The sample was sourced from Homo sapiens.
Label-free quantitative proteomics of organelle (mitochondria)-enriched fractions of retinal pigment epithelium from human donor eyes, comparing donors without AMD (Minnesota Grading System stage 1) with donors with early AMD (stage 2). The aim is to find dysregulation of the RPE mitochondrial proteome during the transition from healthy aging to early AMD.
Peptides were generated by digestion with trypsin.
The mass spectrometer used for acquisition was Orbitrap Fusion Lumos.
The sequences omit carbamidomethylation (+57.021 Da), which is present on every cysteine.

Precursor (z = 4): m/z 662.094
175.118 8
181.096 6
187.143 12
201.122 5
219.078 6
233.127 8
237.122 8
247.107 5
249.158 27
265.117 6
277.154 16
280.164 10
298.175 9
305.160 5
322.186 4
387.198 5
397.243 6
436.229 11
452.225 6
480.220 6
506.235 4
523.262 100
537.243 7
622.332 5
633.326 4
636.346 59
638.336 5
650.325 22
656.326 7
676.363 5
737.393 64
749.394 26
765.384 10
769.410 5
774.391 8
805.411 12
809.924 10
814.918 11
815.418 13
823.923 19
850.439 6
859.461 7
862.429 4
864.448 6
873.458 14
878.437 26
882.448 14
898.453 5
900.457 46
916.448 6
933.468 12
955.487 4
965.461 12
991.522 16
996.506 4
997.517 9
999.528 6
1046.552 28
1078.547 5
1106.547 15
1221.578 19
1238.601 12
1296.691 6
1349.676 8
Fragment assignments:
y1 175.118
y2 322.186
y3 436.229
y4 523.262
y5 636.346
y6 737.393
y7 900.457
y8 999.528
y11 1296.691
b4 480.220
b5 537.243
b6 650.325
b7 749.394
b8 878.437
b9 991.522
b10 1106.547
b11 1221.578
b12 1349.676
b14^2+ 774.391
b15^2+ 823.923
b16^2+ 873.458
y2-NH3 305.160
y4-NH3 506.235
y7-H2O 882.448
y18-NH3^2+ 1046.552
b14-H2O^2+ 765.384
b15-H2O^2+ 814.918
b16-H2O^2+ 864.448
b18-H2O^2+ 996.506
a2 201.122
a4 452.225
a6 622.332
a8 850.439
a10 1078.547
YT-CO internal 237.122
YT-H2O internal 247.107
YT internal 265.117
PTV-H2O internal 280.164
PTV internal 298.175
PTVV internal 397.243
b15-H2O^2+ iso1 815.418
Leading candidate: VENHGLVELDDKPTVVYTISNFR (confident)
Modifications: none; Formula: C118H185N31O38; Intensity explained: 77%; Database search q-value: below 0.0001; Measured neutral mass: 2644.347 Da